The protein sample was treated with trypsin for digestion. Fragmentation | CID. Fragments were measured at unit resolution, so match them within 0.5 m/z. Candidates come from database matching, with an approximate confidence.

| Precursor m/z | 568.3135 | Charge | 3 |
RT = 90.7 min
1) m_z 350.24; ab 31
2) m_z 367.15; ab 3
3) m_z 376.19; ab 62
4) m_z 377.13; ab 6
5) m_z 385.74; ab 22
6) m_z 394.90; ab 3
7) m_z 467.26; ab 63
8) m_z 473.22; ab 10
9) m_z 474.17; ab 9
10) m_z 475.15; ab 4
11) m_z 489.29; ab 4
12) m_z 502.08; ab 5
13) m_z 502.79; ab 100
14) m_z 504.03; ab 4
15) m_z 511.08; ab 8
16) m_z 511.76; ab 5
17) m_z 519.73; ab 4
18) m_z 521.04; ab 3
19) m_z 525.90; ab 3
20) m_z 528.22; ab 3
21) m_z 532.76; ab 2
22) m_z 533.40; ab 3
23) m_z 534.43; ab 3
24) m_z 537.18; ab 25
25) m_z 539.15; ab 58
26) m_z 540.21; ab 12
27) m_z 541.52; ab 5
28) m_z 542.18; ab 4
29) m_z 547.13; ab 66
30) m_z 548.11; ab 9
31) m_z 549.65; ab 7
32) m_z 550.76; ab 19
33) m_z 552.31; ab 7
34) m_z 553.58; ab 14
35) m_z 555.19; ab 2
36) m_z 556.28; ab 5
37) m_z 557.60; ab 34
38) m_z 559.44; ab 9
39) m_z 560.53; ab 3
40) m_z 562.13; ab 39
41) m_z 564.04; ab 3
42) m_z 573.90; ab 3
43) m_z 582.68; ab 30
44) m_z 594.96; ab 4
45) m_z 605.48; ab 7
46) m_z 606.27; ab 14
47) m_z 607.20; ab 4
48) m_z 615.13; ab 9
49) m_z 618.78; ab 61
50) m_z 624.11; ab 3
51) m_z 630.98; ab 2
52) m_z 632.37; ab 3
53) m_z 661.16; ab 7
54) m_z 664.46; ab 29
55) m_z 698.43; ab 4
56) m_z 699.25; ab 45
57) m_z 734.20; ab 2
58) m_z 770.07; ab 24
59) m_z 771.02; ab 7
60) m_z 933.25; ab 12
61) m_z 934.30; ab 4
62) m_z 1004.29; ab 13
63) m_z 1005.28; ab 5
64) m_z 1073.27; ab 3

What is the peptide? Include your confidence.
(tmt)-LINAEYAC(cam)YK(tmt)
ID confidence: confident, 99%
Alternatives: none found

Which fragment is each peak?
y3++	350.24
y1	376.19
y1 isotope	377.13
b5++ or y4++	385.74
y5++ or b6++	467.26
b7++	502.79
y2	539.15
y2 isotope	540.21
a3	542.18
parent-H2O+++	562.13
b8++	582.68
y8-H2O++	615.13
b9++	664.46
y3	699.25
y4 or b5	770.07
y5 or b6	933.25
b7	1004.29
b7 isotope	1005.28

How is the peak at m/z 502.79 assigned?
m/z 502.79 is identified as b7++, representing the first 7 residues (LINAEYA), charge 2+.

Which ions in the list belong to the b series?
b7, b8 and b9.

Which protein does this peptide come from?
Rap1 GTPase-activating protein 1 (Rap1gap, A2ALS5), residues 369 to 378.

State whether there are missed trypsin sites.
Zero.